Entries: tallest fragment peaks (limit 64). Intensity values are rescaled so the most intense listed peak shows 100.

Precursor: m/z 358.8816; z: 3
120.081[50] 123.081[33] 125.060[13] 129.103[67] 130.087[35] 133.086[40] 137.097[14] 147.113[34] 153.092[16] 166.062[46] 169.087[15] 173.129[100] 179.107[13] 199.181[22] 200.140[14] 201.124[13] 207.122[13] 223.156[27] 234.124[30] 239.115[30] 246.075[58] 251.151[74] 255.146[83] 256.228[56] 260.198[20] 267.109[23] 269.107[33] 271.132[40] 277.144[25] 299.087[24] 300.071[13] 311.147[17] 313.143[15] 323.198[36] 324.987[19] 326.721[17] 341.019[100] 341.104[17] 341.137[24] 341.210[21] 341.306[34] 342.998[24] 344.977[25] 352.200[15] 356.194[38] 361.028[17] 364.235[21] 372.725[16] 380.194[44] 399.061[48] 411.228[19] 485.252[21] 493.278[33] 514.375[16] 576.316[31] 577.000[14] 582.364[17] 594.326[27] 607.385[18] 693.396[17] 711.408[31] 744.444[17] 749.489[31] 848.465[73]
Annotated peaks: y2 at 255.146, y3 at 356.194, y5 at 582.364, y6 at 711.408, y7 at 848.465, b3 at 364.235, b4 at 493.278, y6-H2O at 693.396, a2 at 199.181
Peptide: LLHELLTHV - 99%
Calculated monoisotopic mass: 1073.6233 Da; Share of listed intensity explained: 17%; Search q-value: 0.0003; From protein: Kelch-like protein 24 (KLHL24, Q6TFL4); Position in protein: 247-255; Organism: Homo sapiens; Precursor neutral mass: 1073.623 Da; Order not shown by the fragments: H8-V9

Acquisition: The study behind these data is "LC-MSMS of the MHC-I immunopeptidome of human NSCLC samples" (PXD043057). The sample was obtained from Homo sapiens. Experimental condition: material: lung tumor tissue; clinical group: non-small cell lung carcinoma; extract: MHC class I immunoprecipitation (W6/32), eluted peptides. The peptides under study were measured in the absence of a protease digestion step. Run on orbitrap.